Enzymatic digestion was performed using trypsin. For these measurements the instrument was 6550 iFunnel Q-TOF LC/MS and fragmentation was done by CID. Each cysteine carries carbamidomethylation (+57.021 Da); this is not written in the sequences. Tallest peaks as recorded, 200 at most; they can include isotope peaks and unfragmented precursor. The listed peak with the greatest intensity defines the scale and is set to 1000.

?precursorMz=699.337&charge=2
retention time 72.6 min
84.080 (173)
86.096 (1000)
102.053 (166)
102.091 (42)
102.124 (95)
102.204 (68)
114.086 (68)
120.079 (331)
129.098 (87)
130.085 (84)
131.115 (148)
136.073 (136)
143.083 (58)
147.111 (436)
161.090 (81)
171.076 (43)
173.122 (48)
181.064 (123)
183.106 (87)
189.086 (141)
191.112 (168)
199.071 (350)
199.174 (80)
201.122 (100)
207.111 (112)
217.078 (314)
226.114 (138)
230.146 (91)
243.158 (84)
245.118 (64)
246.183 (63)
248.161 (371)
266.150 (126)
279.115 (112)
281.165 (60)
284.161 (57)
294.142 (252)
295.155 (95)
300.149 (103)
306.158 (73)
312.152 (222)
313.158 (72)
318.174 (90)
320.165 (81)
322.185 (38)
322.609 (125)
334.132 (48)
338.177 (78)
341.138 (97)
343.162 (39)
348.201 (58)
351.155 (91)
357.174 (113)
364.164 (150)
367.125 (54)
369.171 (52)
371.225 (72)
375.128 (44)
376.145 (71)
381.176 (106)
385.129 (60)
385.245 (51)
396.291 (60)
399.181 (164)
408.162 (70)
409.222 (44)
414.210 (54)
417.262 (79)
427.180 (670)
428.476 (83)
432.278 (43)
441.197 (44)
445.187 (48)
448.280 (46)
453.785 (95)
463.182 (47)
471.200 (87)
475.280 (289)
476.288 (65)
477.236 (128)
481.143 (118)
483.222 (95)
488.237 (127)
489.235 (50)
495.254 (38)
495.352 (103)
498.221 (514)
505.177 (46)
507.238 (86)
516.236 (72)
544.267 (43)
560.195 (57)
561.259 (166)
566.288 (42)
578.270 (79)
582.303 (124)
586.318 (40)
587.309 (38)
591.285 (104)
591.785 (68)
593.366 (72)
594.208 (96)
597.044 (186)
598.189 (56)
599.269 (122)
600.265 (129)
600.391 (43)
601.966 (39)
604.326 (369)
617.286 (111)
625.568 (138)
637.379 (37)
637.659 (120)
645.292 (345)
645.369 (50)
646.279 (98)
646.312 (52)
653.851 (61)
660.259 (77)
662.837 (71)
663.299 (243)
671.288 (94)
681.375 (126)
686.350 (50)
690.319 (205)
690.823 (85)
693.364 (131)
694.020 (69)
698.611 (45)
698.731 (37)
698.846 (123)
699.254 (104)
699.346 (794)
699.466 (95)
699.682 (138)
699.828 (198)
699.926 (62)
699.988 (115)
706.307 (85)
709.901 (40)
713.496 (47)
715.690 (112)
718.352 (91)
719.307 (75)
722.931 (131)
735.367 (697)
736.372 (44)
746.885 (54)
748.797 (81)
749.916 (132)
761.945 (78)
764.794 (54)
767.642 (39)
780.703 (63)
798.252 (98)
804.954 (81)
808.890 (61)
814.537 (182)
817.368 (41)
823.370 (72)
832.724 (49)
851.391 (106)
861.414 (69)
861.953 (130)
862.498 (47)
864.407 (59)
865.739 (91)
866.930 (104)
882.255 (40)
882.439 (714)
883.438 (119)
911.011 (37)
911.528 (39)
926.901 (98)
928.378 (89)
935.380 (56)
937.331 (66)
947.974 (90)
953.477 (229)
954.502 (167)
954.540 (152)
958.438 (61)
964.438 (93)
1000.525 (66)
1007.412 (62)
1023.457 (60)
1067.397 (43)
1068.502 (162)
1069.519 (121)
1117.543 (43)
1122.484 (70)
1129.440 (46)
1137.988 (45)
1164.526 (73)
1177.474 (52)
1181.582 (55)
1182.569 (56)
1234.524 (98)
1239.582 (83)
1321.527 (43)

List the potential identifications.
ESLDAFMENITK
Reliability: confident

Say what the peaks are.
84.080 = Imm-K-NH3 | 86.096 = Imm-L/I | 102.053 = a1 | 120.079 = Imm-F | 130.085 = y1-NH3 | 147.111 = y1 | 189.086 = a2 | 199.071 = b2-H2O | 201.122 = int SL | 217.078 = b2 | 230.146 = y2-H2O | 248.161 = y2 | 279.115 = int FM | 312.152 = b3-H2O | 313.158 = b3-H2O 13C | 357.174 = int ENI | 427.180 = b4-H2O | 445.187 = b4 | 475.280 = y4 | 477.236 = y8++ | 498.221 = b5-H2O | 516.236 = b5 | 582.303 = y10-H2O++ | 586.318 = y5-H2O | 587.309 = y5-NH3 | 591.285 = y10++ | 591.785 = y10++ 13C | 604.326 = y5 | 645.292 = b6-H2O | 663.299 = b6 | 690.319 = prec-H2O++ | 690.823 = prec-H2O++ 13C | 718.352 = y6-NH3 | 735.367 = y6 | 736.372 = y6 13C | 882.439 = y7 | 883.438 = y7 13C | 953.477 = y8 | 1068.502 = y9 | 1181.582 = y10 | 1234.524 = b11-NH3

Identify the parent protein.
argininosuccinate synthase (L484_002180, W9S1K2, Morus notabilis), residues 334 to 345.